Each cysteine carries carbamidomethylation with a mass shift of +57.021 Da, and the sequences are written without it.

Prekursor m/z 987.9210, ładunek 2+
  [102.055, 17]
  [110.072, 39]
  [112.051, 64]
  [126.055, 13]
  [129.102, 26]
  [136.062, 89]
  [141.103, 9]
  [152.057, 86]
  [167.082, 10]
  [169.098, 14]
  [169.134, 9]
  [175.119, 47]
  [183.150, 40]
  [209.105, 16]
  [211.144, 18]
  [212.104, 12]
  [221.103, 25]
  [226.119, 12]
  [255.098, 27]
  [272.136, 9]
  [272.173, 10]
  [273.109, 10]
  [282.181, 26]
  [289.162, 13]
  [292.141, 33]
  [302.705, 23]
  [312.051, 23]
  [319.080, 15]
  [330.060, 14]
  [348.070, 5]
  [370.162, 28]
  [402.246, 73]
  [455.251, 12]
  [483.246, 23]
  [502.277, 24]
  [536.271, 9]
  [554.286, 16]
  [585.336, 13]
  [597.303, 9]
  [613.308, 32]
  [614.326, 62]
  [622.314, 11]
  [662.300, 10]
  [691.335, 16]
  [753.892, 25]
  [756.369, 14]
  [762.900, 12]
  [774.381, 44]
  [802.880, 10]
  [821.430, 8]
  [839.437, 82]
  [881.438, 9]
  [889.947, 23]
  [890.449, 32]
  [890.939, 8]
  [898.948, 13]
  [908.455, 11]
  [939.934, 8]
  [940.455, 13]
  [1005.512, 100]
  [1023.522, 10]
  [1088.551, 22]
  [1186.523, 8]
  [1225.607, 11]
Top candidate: [+42.0106]-TEPIAHT[+79.9663]PS[+79.9663]PQPDLNR
Est. probability: 0.99
Alternatives: -
Modifications: acetylation on the N-terminus, phosphorylation on T7 and phosphorylation on S9
Chemical formula: C78H125N23O33P2
Matched intensity: 52%
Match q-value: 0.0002
Precursor neutral mass: 1973.827 Da
Residues whose order the peaks leave open: T1-E2, T7-S9, P10-Q11, P12-D13
Assignments: {"102.055": "Imm-E", "110.072": "Imm-H", "175.119": "y1", "183.150": "internal PI-CO", "209.105": "internal AH", "211.144": "internal PI", "226.119": "internal PQ", "255.098": "b2-H2O", "272.136": "y2-NH3", "273.109": "b2", "282.181": "internal PIA", "289.162": "y2", "319.080": "internal HT[+79.9663]", "370.162": "b3", "402.246": "y3", "455.251": "a4", "483.246": "b4", "536.271": "b5-H2O", "554.286": "b5", "597.303": "y5-NH3", "614.326": "y5", "662.300": "y11-H3PO4(2+)", "691.335": "b6", "774.381": "b7-H3PO4", "802.880": "y14-H3PO4(2+)", "821.430": "y7-H2O", "839.437": "y7", "908.455": "y8-H3PO4", "1005.512": "y9-H3PO4", "1186.523": "y10-H3PO4"}

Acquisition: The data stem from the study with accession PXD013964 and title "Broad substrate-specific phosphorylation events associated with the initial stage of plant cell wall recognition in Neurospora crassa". Organism(s): Neurospora crassa. Recorded for this sample: strain: FGSC 2489; genotype: wild type; medium: Vogel's salts, pre-grown on 2% sucrose; treatment: D-glucose; dose: 2 mM; time: 2 minute; extract: IMAC phosphopeptide enrichment. For digestion, trypsin was used. Instrument | Q Exactive.